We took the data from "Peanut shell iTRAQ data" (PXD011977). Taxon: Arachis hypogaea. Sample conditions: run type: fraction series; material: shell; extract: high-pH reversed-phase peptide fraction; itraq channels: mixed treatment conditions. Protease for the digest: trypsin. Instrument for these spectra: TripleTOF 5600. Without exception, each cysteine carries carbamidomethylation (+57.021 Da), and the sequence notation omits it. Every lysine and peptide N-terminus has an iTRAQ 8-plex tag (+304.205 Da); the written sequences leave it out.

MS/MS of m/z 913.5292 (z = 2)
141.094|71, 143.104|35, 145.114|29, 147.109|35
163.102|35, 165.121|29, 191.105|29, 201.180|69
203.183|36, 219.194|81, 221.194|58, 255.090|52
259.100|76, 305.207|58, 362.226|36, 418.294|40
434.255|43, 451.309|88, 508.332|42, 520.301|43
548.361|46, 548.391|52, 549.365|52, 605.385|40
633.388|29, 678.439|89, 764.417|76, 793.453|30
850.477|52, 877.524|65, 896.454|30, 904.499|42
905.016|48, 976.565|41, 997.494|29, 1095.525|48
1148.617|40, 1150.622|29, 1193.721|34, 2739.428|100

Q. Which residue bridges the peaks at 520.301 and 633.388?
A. gap=113.087; residue=leucine or isoleucine (L/I); residue mass=113.084

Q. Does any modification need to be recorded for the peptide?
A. None.

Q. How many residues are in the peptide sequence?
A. Residue count: 12.

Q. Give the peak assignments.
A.
451.309: y1
508.332: y2
678.439: y4
793.453: y5
850.477: y6
520.301: b2
633.388: b3
764.417: b4
877.524: b5
976.565: b6
1148.617: b8
605.385: a3
905.016: precursor-NH3²⁺
305.207: whole tag

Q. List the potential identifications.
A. TNLMLVGDGIGK
Conf.: 0.99

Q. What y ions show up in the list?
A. y1, y2, y4, y5 and y6.

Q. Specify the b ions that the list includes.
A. b2, b3, b4, b5, b6 and b8.

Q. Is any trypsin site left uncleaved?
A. None.